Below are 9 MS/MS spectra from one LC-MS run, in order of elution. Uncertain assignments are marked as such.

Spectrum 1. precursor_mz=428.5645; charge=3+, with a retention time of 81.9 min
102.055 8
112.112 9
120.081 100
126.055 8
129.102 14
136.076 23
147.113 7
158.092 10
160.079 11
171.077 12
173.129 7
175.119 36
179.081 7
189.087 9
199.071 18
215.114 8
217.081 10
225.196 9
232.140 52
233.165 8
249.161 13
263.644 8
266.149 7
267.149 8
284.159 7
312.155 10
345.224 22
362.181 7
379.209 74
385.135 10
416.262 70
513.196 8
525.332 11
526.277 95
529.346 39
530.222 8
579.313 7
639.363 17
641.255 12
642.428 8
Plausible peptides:
- GPDDQQLLAGIR at M+1 (prob. 0.98)
Monoisotopic mass: 1281.6677 Da
Annotated peaks:
102.055 8 ?
112.112 9 ?
120.081 100 ?
126.055 8 ?
129.102 14 ?
136.076 23 ?
147.113 7 ?
158.092 10 y(1)-NH3
160.079 11 ?
171.077 12 ?
173.129 7 ?
175.119 36 y(1)
179.081 7 ?
189.087 9 ?
199.071 18 ?
215.114 8 ?
217.081 10 ?
225.196 9 ?
232.140 52 ?
233.165 8 ?
249.161 13 ?
263.644 8 ?
266.149 7 ?
267.149 8 ?
284.159 7 ?
312.155 10 ?
345.224 22 y(3)
362.181 7 ?
379.209 74 ?
385.135 10 b(4)
416.262 70 y(4)
513.196 8 b(5)
525.332 11 ?
526.277 95 ?
529.346 39 y(5)
530.222 8 ?
579.313 7 ?
639.363 17 ?
641.255 12 b(6)
642.428 8 y(6)

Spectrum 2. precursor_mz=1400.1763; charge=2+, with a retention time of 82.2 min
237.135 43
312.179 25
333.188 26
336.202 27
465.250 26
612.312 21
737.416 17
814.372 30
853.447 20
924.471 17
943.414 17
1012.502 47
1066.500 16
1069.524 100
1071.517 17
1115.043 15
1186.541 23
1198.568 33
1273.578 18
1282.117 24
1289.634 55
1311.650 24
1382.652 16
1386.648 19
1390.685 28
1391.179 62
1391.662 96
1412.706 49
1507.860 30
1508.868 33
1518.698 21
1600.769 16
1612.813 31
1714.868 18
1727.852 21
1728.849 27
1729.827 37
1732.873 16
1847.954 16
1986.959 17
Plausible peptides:
- VHVEFSDEKDSITLEGPPEQVESAR at M+1 (prob. 0.99)
Monoisotopic mass: 2797.3406 Da
Annotated peaks:
237.135 43 b(2)
312.179 25 ?
333.188 26 y(3)
336.202 27 b(3)
465.250 26 b(4)
612.312 21 b(5)
737.416 17 ?
814.372 30 b(7)
853.447 20 ?
924.471 17 ?
943.414 17 b(8)
1012.502 47 y(9)
1066.500 16 ?
1069.524 100 y(10)
1071.517 17 b(9)
1115.043 15 ?
1186.541 23 b(10)
1198.568 33 y(11)
1273.578 18 b(11)
1282.117 24 ?
1289.634 55 ?
1311.650 24 y(12)
1382.652 16 ?
1386.648 19 b(12)
1390.685 28 p-H2O^2
1391.179 62 p-NH3^2
1391.662 96 ?
1412.706 49 y(13)
1507.860 30 ?
1508.868 33 ?
1518.698 21 ?
1600.769 16 b(14)
1612.813 31 y(15)
1714.868 18 ?
1727.852 21 y(16)
1728.849 27 y(16) iso1
1729.827 37 b(15)
1732.873 16 ?
1847.954 16 ?
1986.959 17 ?

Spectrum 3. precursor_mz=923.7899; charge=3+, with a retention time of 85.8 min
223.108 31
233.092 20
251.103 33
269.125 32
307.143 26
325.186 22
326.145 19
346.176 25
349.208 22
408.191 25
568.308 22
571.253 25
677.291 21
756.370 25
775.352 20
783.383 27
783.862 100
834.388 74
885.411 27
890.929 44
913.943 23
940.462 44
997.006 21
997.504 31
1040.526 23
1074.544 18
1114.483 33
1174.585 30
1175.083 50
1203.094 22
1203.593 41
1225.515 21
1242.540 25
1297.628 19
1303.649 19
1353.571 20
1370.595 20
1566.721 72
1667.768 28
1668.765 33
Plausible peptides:
- YSLGPGNSLVITPVQQNDEGKYTC(cam)K at M+1 (prob. 0.90)
- YSLGPGN(deam)SLVITPVQQNDEGKYTC(cam)K (prob. 0.10)
Monoisotopic mass: 2767.3487 Da
Annotated peaks for the leading candidate:
223.108 31 a(2)
233.092 20 b(2)-H2O
251.103 33 b(2)
269.125 32 int PGN
307.143 26 y(2)
325.186 22 int PVQ
326.145 19 int GPGN
346.176 25 b(3)-H2O
349.208 22 ?
408.191 25 y(3)
568.308 22 int PGNSLV
571.253 25 y(4)
677.291 21 y(11)-NH3^2
756.370 25 y(6)
775.352 20 y(13)-NH3^2
783.383 27 ?
783.862 100 y(13)^2
834.388 74 y(14)^2
885.411 27 y(7)
890.929 44 y(15)^2
913.943 23 ?
940.462 44 y(16)^2
997.006 21 y(17)^2
997.504 31 y(17)^2 iso1
1040.526 23 y(18)^2
1074.544 18 ?
1114.483 33 y(9)
1174.585 30 y(21)^2
1175.083 50 y(21)^2 iso1
1203.094 22 y(22)^2
1203.593 41 y(22)^2 iso1
1225.515 21 y(10)-NH3
1242.540 25 y(10)
1297.628 19 ?
1303.649 19 ?
1353.571 20 y(11)-NH3
1370.595 20 y(11)
1566.721 72 y(13)
1667.768 28 y(14)
1668.765 33 y(14) iso1

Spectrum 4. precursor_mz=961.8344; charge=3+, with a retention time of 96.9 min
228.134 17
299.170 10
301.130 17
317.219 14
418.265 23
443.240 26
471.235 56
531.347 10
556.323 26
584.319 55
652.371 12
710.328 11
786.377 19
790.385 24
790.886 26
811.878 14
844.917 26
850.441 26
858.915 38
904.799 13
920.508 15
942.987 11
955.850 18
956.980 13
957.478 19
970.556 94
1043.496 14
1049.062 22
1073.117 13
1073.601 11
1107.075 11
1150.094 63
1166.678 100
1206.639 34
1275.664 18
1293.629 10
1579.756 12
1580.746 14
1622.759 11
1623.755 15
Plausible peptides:
- GIYHISDWAHITNAHPVPGEGVITGLK at M+1 (prob. 0.90)
Monoisotopic mass: 2881.4875 Da
Annotated peaks:
228.134 17 ?
299.170 10 ?
301.130 17 int YH
317.219 14 y(3)
418.265 23 y(4)
443.240 26 a(4)
471.235 56 b(4)
531.347 10 y(5)
556.323 26 a(5)
584.319 55 b(5)
652.371 12 y(13)^2
710.328 11 ?
786.377 19 b(7)
790.385 24 b(14)^2
790.886 26 b(14)^2 iso1
811.878 14 ?
844.917 26 ?
850.441 26 y(24)^3
858.915 38 b(15)^2
904.799 13 y(25)^3
920.508 15 y(18)^2
942.987 11 ?
955.850 18 ?
956.980 13 b(17)^2
957.478 19 b(17)^2 iso1
970.556 94 y(10)
1043.496 14 b(9)
1049.062 22 y(20)^2
1073.117 13 ?
1073.601 11 ?
1107.075 11 ?
1150.094 63 y(22)^2
1166.678 100 y(12)
1206.639 34 y(23)^2
1275.664 18 ?
1293.629 10 b(11)
1579.756 12 b(14)
1580.746 14 ?
1622.759 11 ?
1623.755 15 ?

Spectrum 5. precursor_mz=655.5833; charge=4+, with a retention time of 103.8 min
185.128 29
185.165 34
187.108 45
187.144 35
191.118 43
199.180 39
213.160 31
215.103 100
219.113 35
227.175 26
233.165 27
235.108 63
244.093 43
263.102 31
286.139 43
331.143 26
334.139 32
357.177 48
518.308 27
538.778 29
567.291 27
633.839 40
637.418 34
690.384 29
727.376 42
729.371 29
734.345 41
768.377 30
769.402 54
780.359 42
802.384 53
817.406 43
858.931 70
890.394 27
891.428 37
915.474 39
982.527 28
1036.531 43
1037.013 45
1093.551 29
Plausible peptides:
- VDAFLDQLINYDKENIHESNLK at M+1 (prob. 0.90)
Monoisotopic mass: 2617.3024 Da
Annotated peaks:
185.128 29 ?
185.165 34 ?
187.108 45 a(2)
187.144 35 ?
191.118 43 ?
199.180 39 ?
213.160 31 ?
215.103 100 b(2)
219.113 35 ?
227.175 26 ?
233.165 27 ?
235.108 63 ?
244.093 43 ?
263.102 31 ?
286.139 43 b(3)
331.143 26 ?
334.139 32 int DAF
357.177 48 int LDQ
518.308 27 ?
538.778 29 ?
567.291 27 ?
633.839 40 ?
637.418 34 ?
690.384 29 ?
727.376 42 y(6)
729.371 29 y(18)^3
734.345 41 ?
768.377 30 b(13)^2
769.402 54 ?
780.359 42 ?
802.384 53 y(13)^2
817.406 43 ?
858.931 70 y(14)^2
890.394 27 ?
891.428 37 ?
915.474 39 y(15)^2
982.527 28 ?
1036.531 43 ?
1037.013 45 y(17)^2
1093.551 29 y(18)^2

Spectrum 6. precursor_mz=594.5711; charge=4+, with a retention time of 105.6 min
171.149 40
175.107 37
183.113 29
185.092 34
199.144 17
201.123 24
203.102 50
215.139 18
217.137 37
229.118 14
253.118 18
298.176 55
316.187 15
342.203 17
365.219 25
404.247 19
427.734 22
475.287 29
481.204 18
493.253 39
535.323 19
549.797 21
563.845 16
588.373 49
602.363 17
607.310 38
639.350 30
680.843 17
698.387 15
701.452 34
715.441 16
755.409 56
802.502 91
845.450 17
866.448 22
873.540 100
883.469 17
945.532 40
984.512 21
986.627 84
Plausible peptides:
- VVGFHVLGPNAGEITQGYAVAFK at M+1 (prob. 0.90)
Monoisotopic mass: 2373.2481 Da
Annotated peaks:
171.149 40 a(2)
175.107 37 ?
183.113 29 y(3)^2
185.092 34 ?
199.144 17 b(2)
201.123 24 ?
203.102 50 ?
215.139 18 ?
217.137 37 ?
229.118 14 ?
253.118 18 ?
298.176 55 ?
316.187 15 ?
342.203 17 ?
365.219 25 y(3)
404.247 19 ?
427.734 22 ?
475.287 29 ?
481.204 18 ?
493.253 39 ?
535.323 19 y(5)
549.797 21 ?
563.845 16 ?
588.373 49 ?
602.363 17 ?
607.310 38 ?
639.350 30 ?
680.843 17 ?
698.387 15 y(6)
701.452 34 ?
715.441 16 ?
755.409 56 y(7)
802.502 91 ?
845.450 17 ?
866.448 22 y(8)-NH3
873.540 100 ?
883.469 17 y(8)
945.532 40 ?
984.512 21 y(9)
986.627 84 ?

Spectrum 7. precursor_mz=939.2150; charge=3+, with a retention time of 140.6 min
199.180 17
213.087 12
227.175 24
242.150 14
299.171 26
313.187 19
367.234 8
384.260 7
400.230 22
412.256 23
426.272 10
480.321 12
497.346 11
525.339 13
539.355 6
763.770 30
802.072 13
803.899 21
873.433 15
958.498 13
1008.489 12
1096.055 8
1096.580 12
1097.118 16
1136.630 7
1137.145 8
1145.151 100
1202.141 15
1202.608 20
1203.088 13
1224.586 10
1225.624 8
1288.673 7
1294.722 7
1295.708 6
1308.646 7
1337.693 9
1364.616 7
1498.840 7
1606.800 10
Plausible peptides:
- LLGQLPPAIQALTGTDLSGVLNKIPGAR at M+2 (prob. 0.55)
Annotated peaks:
199.180 17 a(2)
213.087 12 ?
227.175 24 b(2)
242.150 14 ?
299.171 26 int LGQ
313.187 19 int AIQ
367.234 8 ?
384.260 7 a(4)
400.230 22 y(4)
412.256 23 b(4)
426.272 10 int IQAL
480.321 12 ?
497.346 11 a(5)
525.339 13 b(5)
539.355 6 ?
763.770 30 ?
802.072 13 ?
803.899 21 ?
873.433 15 ?
958.498 13 ?
1008.489 12 ?
1096.055 8 ?
1096.580 12 ?
1097.118 16 ?
1136.630 7 y(23)-NH3^2
1137.145 8 ?
1145.151 100 y(23)^2
1202.141 15 ?
1202.608 20 ?
1203.088 13 ?
1224.586 10 ?
1225.624 8 ?
1288.673 7 ?
1294.722 7 ?
1295.708 6 ?
1308.646 7 ?
1337.693 9 ?
1364.616 7 ?
1498.840 7 ?
1606.800 10 ?

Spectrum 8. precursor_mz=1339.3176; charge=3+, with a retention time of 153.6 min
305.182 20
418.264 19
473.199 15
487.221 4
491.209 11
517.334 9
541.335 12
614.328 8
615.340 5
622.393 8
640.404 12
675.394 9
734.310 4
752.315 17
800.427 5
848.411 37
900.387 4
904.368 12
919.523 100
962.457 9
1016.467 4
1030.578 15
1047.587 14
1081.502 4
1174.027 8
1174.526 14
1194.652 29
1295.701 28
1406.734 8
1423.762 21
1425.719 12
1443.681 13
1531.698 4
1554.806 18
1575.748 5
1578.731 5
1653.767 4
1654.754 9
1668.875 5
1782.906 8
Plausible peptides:
- EGPDGSNLFIYHLPQEFTDADLMQTFQPFGTVISAK at M+2 (prob. 0.90)
Monoisotopic mass: 4012.9193 Da
Annotated peaks:
305.182 20 y(3)
418.264 19 y(4)
473.199 15 ?
487.221 4 ?
491.209 11 ?
517.334 9 y(5)
541.335 12 ?
614.328 8 ?
615.340 5 ?
622.393 8 ?
640.404 12 ?
675.394 9 y(7)
734.310 4 ?
752.315 17 b(8)-H2O
800.427 5 ?
848.411 37 ?
900.387 4 ?
904.368 12 ?
919.523 100 y(9)
962.457 9 ?
1016.467 4 ?
1030.578 15 ?
1047.587 14 y(10)
1081.502 4 ?
1174.027 8 b(21)^2
1174.526 14 b(21)^2 iso1
1194.652 29 y(11)
1295.701 28 y(12)
1406.734 8 y(13)-NH3
1423.762 21 y(13)
1425.719 12 ?
1443.681 13 b(13)
1531.698 4 ?
1554.806 18 y(14)
1575.748 5 ?
1578.731 5 ?
1653.767 4 ?
1654.754 9 ?
1668.875 5 ?
1782.906 8 y(16)

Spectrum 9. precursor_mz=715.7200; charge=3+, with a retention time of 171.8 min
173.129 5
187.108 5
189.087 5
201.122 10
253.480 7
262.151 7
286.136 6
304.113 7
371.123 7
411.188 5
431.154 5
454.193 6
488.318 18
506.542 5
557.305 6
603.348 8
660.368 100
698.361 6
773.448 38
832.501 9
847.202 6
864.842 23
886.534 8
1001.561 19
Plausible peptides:
- STDVSVQLEALDILGDLLSR at M+1 (prob. 0.90)
Monoisotopic mass: 2143.1372 Da
Annotated peaks:
173.129 5 int LS-CO
187.108 5 int VS
189.087 5 b(2)
201.122 10 int LS
253.480 7 ?
262.151 7 y(2)
286.136 6 ?
304.113 7 b(3)
371.123 7 ?
411.188 5 ?
431.154 5 ?
454.193 6 ?
488.318 18 y(4)
506.542 5 ?
557.305 6 ?
603.348 8 y(5)
660.368 100 y(6)
698.361 6 ?
773.448 38 y(7)
832.501 9 ?
847.202 6 ?
864.842 23 ?
886.534 8 y(8)
1001.561 19 y(9)

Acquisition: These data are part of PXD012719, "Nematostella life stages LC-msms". The sample was obtained from Nematostella vectensis. The peptides come from proteins digested with trypsin. Instrument: Q Exactive (fragmentation by HCD).